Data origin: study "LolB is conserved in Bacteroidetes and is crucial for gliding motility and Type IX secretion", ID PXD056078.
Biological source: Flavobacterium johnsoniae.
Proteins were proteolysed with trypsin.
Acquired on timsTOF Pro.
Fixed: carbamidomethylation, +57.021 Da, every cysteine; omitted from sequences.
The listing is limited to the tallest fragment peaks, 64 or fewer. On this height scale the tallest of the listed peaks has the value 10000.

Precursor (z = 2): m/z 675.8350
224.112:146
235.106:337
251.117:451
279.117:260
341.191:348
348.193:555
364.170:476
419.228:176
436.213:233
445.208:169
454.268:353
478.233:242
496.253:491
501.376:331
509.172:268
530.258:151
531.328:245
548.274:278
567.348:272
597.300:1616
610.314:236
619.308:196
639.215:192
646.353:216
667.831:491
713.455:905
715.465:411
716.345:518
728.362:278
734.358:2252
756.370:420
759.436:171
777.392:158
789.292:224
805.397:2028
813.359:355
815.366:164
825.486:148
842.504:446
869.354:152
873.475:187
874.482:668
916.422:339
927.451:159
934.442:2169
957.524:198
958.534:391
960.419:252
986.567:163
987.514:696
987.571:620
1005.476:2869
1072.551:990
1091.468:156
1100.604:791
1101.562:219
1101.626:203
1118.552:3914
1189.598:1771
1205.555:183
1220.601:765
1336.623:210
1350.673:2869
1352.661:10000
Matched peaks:
y4: 501.376
y6: 713.455
y7: 842.504
y8: 957.524
y9: 1072.551
y10++: 610.314
b2: 279.117
b4: 509.172
b9: 1091.468
Possible sequences:
- MFDDEPDKILK (0.90)
Molecular formula: C60H95N13O20S | Precursor error: +1.3 ppm | Matched intensity: 8% | Protein's organism: Flavobacterium johnsoniae | Measured neutral mass: 1349.655 Da | Stretches of unproven order: P6-D7, K8-I9, L10-K11
Probably mixed in: SYIINIDKVER (2+), giving y4 531.328, y5 646.353, y6 759.436, y7 873.475, y8 986.567